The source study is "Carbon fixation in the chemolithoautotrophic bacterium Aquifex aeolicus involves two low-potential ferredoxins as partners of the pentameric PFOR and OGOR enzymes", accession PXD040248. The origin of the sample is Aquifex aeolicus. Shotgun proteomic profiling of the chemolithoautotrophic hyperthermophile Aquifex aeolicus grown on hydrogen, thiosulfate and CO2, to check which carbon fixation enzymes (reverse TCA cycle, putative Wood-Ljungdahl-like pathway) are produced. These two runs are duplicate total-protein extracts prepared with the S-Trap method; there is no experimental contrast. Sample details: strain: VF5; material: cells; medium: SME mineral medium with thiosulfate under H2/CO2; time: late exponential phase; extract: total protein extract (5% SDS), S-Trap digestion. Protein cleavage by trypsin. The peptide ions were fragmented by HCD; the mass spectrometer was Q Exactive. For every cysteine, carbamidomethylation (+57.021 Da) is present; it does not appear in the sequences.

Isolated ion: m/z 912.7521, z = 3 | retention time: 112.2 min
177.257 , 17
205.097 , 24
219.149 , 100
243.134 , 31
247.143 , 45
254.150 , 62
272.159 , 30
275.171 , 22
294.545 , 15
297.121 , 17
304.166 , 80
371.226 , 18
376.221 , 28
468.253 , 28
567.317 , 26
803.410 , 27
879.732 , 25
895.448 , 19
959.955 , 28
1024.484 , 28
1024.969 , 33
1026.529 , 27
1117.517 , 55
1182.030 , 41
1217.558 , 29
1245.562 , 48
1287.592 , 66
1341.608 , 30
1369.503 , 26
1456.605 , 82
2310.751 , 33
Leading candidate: VFGAEGQEENSTSICTAEHALETQK - 90%
Modified residues: only the fixed ones; Mass error: +0.0 ppm; Explained intensity: 48%; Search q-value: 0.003; Protein match: Sulfide-quinone reductase (sqr, O67931); Position in protein: 110-134; Specificity: one end was not made by the enzyme
Fragment ions: y2 +QK at 275.171, y3 +T at 376.221, y9 at 1026.529, y11 +CT at 1287.592, y17(2+) at 959.955, y18(2+) +E at 1024.484, y23(2+) at 1245.562, y24(3+) +F at 879.732, b2 +VF at 247.143, b3 +G at 304.166, a2 at 219.149, FG internal at 205.097, LE internal at 243.134